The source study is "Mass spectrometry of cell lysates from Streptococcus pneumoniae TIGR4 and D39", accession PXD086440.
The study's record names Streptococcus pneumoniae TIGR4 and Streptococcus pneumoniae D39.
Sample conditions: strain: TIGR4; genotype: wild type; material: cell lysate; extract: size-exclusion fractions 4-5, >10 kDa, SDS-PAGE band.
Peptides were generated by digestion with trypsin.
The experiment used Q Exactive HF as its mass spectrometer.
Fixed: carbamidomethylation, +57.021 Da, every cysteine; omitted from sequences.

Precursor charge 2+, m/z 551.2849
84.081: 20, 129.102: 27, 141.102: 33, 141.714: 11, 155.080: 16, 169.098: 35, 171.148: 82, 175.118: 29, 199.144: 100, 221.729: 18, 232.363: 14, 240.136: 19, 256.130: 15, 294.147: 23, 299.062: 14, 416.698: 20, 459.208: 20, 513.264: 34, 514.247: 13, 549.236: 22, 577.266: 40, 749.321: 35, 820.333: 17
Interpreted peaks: {"84.081": "Imm-K-17", "129.102": "y1-18", "141.102": "int AP-28", "155.080": "int PG", "169.098": "int AP", "171.148": "a2", "199.144": "b2", "256.130": "int PGT", "294.147": "y2", "416.698": "y8^2", "513.264": "y5-64", "577.266": "y5"}
Peptide call: VVAPGTPADM(ox)K
Match confidence: 0.90
Also possible: nothing close
Chemical formula: C47H80N12O16S | Calculated monoisotopic mass: 1100.5536 Da | Mass error: +1.5 ppm | Intensity explained: 68% | Cleavages seen: 4 of 10 | Protein's organism: Streptococcus pneumoniae | Measured neutral mass: 1100.555 Da